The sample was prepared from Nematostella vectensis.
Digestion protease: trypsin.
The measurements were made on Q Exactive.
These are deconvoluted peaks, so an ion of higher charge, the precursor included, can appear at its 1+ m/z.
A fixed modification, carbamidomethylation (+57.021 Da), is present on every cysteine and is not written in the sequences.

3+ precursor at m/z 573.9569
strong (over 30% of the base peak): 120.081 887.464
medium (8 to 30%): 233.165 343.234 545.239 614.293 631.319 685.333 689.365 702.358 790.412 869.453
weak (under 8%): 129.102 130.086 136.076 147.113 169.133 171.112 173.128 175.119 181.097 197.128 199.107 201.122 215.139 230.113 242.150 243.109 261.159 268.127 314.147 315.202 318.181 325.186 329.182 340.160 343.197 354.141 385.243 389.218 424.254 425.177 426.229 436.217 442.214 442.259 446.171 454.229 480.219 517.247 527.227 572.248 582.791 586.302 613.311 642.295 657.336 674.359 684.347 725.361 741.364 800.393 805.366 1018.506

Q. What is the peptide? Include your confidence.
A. FLGAAGNAMPTSCVPVK 99%

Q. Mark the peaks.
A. 120.081 = immonium F, 129.102 = y1-H2O, 130.086 = y1-NH3, 147.113 = y1, 169.133 = internal VP-CO, 171.112 = internal LG, 181.097 = internal PT-H2O, 197.128 = internal VP, 199.107 = internal PT, 233.165 = a2, 242.150 = internal LGA, 243.109 = internal AGN, 261.159 = b2, 314.147 = internal AAGN, 318.181 = b3, 343.234 = y3, 389.218 = b4, 446.171 = internal PTSC, 545.239 = internal PTSCV, 613.311 = b7-H2O, 614.293 = b7-NH3, 631.319 = b7, 642.295 = internal PTSCVP, 674.359 = a8, 684.347 = b8-H2O, 685.333 = b8-NH3, 689.365 = y6, 702.358 = b8, 790.412 = y7, 869.453 = y8-H2O, 887.464 = y8, 1018.506 = y9

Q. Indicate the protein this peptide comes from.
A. Cadherin domain-containing protein (NEMVEDRAFT_v1g207195, A7S5P0), residues 2191 to 2207 (shared; other genes: 2).

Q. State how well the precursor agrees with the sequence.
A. A theoretical m/z of 573.9567 puts the error at +0.3 ppm.

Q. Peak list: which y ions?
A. y1, y3, y6, y7, y8 and y9.

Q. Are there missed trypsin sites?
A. It has none.